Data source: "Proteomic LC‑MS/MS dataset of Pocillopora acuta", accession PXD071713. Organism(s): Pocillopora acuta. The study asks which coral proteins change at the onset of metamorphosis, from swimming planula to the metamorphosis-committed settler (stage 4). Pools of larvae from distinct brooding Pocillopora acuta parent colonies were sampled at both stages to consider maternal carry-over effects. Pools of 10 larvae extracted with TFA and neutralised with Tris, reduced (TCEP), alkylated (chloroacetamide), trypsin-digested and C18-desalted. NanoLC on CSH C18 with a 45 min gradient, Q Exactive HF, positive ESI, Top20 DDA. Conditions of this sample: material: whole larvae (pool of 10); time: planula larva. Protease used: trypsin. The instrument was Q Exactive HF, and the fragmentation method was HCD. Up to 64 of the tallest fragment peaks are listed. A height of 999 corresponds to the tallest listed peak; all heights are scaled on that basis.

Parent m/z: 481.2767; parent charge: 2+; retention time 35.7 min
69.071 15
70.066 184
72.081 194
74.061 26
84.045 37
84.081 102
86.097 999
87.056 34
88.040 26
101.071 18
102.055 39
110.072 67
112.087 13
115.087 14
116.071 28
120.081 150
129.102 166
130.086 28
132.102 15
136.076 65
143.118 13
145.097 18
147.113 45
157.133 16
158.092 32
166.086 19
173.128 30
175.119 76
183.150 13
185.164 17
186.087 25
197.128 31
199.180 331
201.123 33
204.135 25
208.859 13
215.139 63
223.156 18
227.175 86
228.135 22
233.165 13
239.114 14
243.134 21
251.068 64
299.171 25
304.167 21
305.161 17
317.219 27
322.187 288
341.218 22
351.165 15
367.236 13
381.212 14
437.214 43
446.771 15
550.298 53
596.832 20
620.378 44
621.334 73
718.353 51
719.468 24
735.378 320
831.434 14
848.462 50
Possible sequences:
- LLNALDFR	high
Modifications: none
Bonds covered: 7 of 7
Marked peaks: Imm-L/I = 86.097, a2 = 199.180, y6 = 735.378, y2 = 322.187, Imm-F = 120.081, b2 = 227.175, y1 = 175.119, y5 = 621.334, y4 = 550.298, y6-NH3 = 718.353, y7 = 848.462, y3 = 437.214, Imm-N = 87.056, y1-NH3 = 158.092, Imm-D = 88.040, int(LNA) = 299.171, int(NA) = 186.087, b3 = 341.218, int(LN) = 228.135, y2-NH3 = 305.161, y7-NH3 = 831.434, Imm-R-NH3 = 112.087